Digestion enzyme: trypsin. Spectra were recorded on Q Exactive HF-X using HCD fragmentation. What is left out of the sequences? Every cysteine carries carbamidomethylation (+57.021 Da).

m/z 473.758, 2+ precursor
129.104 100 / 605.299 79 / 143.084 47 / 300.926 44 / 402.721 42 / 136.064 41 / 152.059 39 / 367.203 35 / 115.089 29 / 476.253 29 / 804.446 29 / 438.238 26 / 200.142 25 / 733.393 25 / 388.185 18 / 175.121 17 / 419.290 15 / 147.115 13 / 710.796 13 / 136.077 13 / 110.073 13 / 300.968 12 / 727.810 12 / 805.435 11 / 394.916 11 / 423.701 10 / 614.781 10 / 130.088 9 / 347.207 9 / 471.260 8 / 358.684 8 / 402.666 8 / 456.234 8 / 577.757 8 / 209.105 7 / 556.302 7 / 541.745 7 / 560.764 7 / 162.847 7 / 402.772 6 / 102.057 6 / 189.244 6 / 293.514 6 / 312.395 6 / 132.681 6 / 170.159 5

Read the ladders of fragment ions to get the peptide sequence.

The 2+ precursor at m/z 473.758 corresponds to a neutral mass of 945.501 Da.

y series, reading in from the C-terminus, initial value water plus a proton (19.018):
y1 175.121: +156.103 = R
y3 347.207: +172.086 = possibly A + T
y4 476.253: +129.046 = E
y5 605.299: +129.046 = E
y6 733.393: +128.094 = K
Beyond the last y ion, up to the whole peptide (MH+): 213.12 = possibly G + R, or N + V

Starting from a proton (1.007), the b series reads from the N-terminus:
b2 143.084: +142.077 = tentatively A + A
b 471.260: +328.176 = an unread stretch

From b 143.084, y 733.393 and the neutral mass: 71.04 = A

The steps fix <gap 142.077>AKEE<gap 172.086>R, where a mass stands for residues that they leave open.

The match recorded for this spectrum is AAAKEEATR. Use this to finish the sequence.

AA weighs 142.074, for the gap of 142.077.
AT weighs 172.085, for the gap of 172.086.
Calculated mass 945.488 Da; observed 945.501 Da.

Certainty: 99%
Matched peaks: 605.299 [y5], 143.084 [b2], 402.721 [y7++], 367.203 [y6++], 115.089 [a2], 476.253 [y4], 438.238 [y8++], 733.393 [y6], 175.121 [y1], 347.207 [y3], 471.260 [b5], 358.684 [y6-NH3++], 102.057 [immonium E]